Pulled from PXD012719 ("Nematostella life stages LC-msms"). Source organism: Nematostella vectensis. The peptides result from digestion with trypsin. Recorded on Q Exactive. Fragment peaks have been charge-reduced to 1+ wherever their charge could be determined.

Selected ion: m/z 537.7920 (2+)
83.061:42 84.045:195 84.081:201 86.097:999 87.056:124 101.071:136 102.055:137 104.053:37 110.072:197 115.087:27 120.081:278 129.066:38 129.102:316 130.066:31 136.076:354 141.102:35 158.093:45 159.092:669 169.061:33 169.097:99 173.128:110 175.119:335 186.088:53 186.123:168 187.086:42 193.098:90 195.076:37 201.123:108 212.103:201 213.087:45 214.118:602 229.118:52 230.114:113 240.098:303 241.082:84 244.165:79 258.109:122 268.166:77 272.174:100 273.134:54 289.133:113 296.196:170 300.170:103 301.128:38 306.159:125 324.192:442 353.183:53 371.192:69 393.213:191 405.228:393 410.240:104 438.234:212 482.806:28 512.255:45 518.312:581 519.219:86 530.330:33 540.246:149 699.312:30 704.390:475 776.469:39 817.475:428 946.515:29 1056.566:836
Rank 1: QELWIVMR
Confidence in the match: very strong
PTMs: none
Molecular formula: C49H79N13O12S
Precursor error: +0.2 ppm
Intensity explained: 50%
Bond coverage: 7 of 7
Protein match: non-specific serine/threonine protein kinase (NEMVEDRAFT_v1g130600, A7ST31)
Protein positions: 85-92
Neutral mass: 1073.569 Da
Order taken from the database: none
Peak identities: 175.119 is y1 | 306.159 is y2 | 405.228 is y3 | 518.312 is y4 | 704.390 is y5 | 817.475 is y6 | 946.515 is y7 | 258.109 is b2 | 371.192 is b3 | 158.093 is y1-NH3 | 289.133 is y2-NH3 | 240.098 is b2-H2O | 241.082 is b2-NH3 | 353.183 is b3-H2O | 540.246 is b4-NH3 | 101.071 is a1 | 230.114 is a2 | 272.174 is int(LW-CO) | 300.170 is int(LW) | 84.045 is immonium E-H2O | 86.097 is immonium L/I | 102.055 is immonium E | 104.053 is immonium M | 159.092 is immonium W